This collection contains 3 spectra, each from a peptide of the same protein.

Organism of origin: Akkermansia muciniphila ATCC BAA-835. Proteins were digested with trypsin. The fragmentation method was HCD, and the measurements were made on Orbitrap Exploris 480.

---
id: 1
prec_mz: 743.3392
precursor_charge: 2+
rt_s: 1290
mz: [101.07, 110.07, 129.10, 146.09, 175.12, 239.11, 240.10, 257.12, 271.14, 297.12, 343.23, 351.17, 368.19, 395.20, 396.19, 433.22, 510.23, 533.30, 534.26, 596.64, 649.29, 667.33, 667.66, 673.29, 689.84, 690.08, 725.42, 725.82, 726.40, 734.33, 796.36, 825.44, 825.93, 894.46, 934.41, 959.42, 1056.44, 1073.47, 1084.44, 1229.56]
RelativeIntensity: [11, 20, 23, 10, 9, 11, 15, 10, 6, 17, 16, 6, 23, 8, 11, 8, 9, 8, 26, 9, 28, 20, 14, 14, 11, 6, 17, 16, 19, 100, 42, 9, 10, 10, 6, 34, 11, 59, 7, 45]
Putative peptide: QQGVNYFDTSGNR, probability 99%
Identified fragments: a1 = 101.07, y1 = 175.12, b2-H2O = 239.11, b2-NH3 = 240.10, b2 = 257.12, internal GVN = 271.14, b3-NH3 = 297.12, b4-H2O = 395.20, b4-NH3 = 396.19, y4 = 433.22, b5-NH3 = 510.23, y5 = 534.26, y6 = 649.29, b6-NH3 = 673.29, p-H2O^2 = 734.33, y7 = 796.36, b8-H2O = 934.41, y8 = 959.42, y9-NH3 = 1056.44, y9 = 1073.47, y11 = 1229.56

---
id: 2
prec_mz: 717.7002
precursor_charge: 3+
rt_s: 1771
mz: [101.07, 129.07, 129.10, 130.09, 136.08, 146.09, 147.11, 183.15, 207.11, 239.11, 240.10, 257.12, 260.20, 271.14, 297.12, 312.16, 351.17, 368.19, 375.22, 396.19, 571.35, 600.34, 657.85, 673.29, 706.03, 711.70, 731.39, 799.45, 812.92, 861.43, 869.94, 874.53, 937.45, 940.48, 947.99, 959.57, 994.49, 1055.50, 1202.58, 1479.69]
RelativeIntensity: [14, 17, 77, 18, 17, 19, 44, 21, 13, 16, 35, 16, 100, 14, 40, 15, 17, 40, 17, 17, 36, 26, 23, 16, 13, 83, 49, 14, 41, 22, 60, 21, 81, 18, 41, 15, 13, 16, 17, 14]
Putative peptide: QQGVNYFDTSGNRIPVDLK, probability 99%
Identified fragments: a1 = 101.07, y1-H2O = 129.10, y1-NH3 = 130.09, imm(Y) = 136.08, y1 = 147.11, b2-H2O = 239.11, b2-NH3 = 240.10, b2 = 257.12, y2 = 260.20, internal GVN = 271.14, b3-NH3 = 297.12, internal PVD = 312.16, y3 = 375.22, b4-NH3 = 396.19, y5 = 571.35, y11^2 = 600.34, y12^2 = 657.85, b6-NH3 = 673.29, p-H2O^3 = 711.70, y13^2 = 731.39, y14^2 = 812.92, y15-NH3^2 = 861.43, y15^2 = 869.94, b17-H2O^2 = 937.45, y17^2 = 947.99

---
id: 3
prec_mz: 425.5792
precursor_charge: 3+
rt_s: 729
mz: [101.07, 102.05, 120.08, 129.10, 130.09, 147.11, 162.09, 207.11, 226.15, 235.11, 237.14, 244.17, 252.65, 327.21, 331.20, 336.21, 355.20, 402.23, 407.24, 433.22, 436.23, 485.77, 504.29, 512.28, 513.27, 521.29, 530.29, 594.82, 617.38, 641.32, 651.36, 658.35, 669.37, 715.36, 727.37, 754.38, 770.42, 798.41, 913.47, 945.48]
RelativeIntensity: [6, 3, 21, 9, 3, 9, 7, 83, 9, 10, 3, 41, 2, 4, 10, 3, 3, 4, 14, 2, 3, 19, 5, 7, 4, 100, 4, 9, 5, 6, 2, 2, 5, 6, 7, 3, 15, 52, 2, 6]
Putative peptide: VHVAPLQQAPSK, probability 90% or VHVAPLQQASPK, probability 10%
The peaks leave doubt about the order of one residue pair.
Identified fragments (best match): imm(Q) = 101.07, y1-H2O = 129.10, y1-NH3 = 130.09, y1 = 147.11, b2 = 237.14, b5^2 = 252.65, y3 = 331.20, b3 = 336.21, y4 = 402.23, b4 = 407.24, b5 = 504.29, y5-H2O = 512.28, y5-NH3 = 513.27, y5 = 530.29, b6 = 617.38, y6-NH3 = 641.32, y6 = 658.35

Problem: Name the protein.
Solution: Sodium ion-translocating decarboxylase, beta subunit (Amuc_0204, B2UM99).

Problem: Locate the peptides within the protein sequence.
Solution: VHVAPLQQAPSK (95-106), QQGVNYFDTSGNR (198-210), QQGVNYFDTSGNRIPVDLK (198-216).

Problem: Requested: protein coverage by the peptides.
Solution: Coverage by residue: 31 of 554 (6%).